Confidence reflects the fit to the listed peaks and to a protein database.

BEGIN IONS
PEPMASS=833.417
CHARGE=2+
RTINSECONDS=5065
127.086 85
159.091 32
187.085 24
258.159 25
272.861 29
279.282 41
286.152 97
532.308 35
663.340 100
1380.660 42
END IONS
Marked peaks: y5 532.308 | y6 +M 663.340 | y12 1380.660 | b2 +VW 286.152 | a2 258.159 | imm W 159.091
ID: VWNFDDLIMAINSK
Estimated confidence: toss-up, 60%
Neutral mass: 1664.819 Da

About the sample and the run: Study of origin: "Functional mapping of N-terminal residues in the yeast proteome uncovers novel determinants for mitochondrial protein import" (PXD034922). Biological source: Saccharomyces cerevisiae. Sample conditions: strain: BY4741; material: cells; genotype: ARD1-protein A tagged; treatment: bait Ard1p (NatA); extract: IgG affinity purification of translating ribosomes (sel-TRAP). The proteins had been digested by trypsin. Spectra were recorded on Q Exactive using HCD fragmentation.